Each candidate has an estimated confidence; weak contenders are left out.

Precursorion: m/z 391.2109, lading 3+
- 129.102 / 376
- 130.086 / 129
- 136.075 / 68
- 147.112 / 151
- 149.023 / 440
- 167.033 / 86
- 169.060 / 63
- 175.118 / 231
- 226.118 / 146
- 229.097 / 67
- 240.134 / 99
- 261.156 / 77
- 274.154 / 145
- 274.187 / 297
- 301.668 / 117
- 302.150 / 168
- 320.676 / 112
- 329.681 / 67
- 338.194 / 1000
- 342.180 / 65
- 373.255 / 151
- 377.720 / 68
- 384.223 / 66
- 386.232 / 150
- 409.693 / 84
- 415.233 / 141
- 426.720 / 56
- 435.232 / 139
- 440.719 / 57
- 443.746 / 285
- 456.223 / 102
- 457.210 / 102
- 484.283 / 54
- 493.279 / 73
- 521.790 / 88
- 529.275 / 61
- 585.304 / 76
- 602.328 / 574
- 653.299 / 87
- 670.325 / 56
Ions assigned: [(274.19, "y2"), (443.75, "y7^2"), (175.12, "y1"), (373.26, "y3"), (386.23, "y6^2"), (435.23, "y7-NH3^2"), (521.79, "y9^2"), (653.30, "b6-H2O"), (493.28, "y8^2"), (377.72, "y6-NH3^2"), (169.06, "b2-H2O"), (440.72, "b8-H2O^2"), (484.28, "y4-NH3")]
Peptide candidates:
1) EGVDRNQVVR | 99%
Formula: C47H82N18O17; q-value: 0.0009; Observed mass: 1170.611 Da; Order not fixed by the main ion series: R5-Q7

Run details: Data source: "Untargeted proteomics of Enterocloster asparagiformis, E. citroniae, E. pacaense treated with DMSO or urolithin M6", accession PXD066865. Conditions of this sample: material: cell lysate; treatment: vehicle (DMSO); time: 4 h. Digestion of the proteins employed trypsin. Data acquired on Orbitrap Fusion.